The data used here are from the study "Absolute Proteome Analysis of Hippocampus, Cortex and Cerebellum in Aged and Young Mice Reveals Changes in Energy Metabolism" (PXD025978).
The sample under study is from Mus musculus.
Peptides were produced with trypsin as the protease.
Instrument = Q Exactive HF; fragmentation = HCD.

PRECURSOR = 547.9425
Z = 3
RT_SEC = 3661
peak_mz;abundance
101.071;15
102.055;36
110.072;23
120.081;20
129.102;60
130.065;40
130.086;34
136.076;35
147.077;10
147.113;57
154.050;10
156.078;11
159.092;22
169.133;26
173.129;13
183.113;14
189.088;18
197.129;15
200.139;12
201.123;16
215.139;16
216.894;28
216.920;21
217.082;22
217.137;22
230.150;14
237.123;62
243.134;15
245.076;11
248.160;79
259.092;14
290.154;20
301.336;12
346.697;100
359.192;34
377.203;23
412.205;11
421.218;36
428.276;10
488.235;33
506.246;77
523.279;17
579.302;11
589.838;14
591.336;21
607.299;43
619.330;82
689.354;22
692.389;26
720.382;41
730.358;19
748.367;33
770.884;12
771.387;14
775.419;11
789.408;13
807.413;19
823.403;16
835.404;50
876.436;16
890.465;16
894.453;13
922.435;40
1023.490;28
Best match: TYRWLSSEIEETK 99%
PTMs: none
Calculated mass: 1640.8046 Da
Share of listed intensity explained: 70%
Bond coverage: 12 of 12
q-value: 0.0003
Source protein: NADH dehydrogenase [ubiquinone] 1 alpha subcomplex subunit 9, mitochondrial (Ndufa9, Q9DC69)
Residues: 358-370
Organism: Mus musculus
Observed mass: 1640.806 Da
Order not fixed by the main ion series: none
What each peak is:
y5 619.330
y2 248.160
y4 506.246
a2 237.123
y1-H2O 129.102
y1 147.113
y7 835.404
b4 607.299
b5 720.382
y8 922.435
b3 421.218
imm(E) 102.055
imm(Y) 136.076
y3-H2O 359.192
y1-NH3 130.086
y6 748.367
y4-H2O 488.235
b8 1023.490
a5 692.389
y3 377.203
imm(W) 159.092
y11++ 689.354
internal SE 217.082
b6 807.413
y6-H2O 730.358
internal SE-CO 189.088
b7-H2O 876.436
internal EI-CO 215.139
internal LS 201.123
internal EI 243.134
y12++ iso1 771.387
y2-H2O 230.150
internal LS-H2O 183.113
internal EE 259.092
internal LS-CO 173.129
b7 894.453
b6-H2O 789.408
y12++ 770.884
a4 579.302